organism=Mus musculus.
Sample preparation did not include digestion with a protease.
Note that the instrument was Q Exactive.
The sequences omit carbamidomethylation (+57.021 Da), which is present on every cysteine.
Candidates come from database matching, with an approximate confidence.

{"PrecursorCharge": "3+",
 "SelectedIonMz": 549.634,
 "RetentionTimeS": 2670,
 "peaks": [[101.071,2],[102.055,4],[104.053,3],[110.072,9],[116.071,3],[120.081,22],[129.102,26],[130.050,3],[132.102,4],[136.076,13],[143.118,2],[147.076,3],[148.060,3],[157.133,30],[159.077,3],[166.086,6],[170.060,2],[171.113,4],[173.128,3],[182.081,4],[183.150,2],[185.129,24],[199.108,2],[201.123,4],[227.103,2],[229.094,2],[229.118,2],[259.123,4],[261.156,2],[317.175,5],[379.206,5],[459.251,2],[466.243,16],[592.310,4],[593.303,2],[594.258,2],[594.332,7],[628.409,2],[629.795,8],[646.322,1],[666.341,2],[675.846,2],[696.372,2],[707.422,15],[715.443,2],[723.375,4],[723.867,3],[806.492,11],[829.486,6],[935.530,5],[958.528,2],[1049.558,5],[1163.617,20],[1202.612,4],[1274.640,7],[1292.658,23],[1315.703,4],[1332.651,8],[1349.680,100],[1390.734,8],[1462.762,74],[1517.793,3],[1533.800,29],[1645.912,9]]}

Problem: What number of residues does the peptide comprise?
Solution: 15 residues long.

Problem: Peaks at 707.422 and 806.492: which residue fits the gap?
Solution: With a residue mass of 99.068, valine (V) matches the gap of 99.070.

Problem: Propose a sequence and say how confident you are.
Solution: LALGENNEVLKSGRF
Estimated confidence: 99%
Close rivals: -

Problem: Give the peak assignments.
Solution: 166.09: y1, 379.21: y3, 466.24: y4, 594.33: y5, 707.42: y6, 806.49: y7, 935.53: y8, 1163.62: y10, 1292.66: y11, 1349.68: y12, 1462.76: y13, 1533.80: y14, 185.13: b2, 1274.64: y11-H2O, 1332.65: y12-NH3, 666.34: y12-H2O++, 723.38: y13-NH3++, 157.13: a2, 143.12: LG-CO internal, 171.11: LG internal, 201.12: EV-CO internal, 229.09: NN internal, 229.12: EV internal, 102.06: immonium E, 120.08: immonium F

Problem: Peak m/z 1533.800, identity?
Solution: For m/z 1533.800, the assignment is y14: the last 14 residues (ALGENNEVLKSGRF), charge 1+.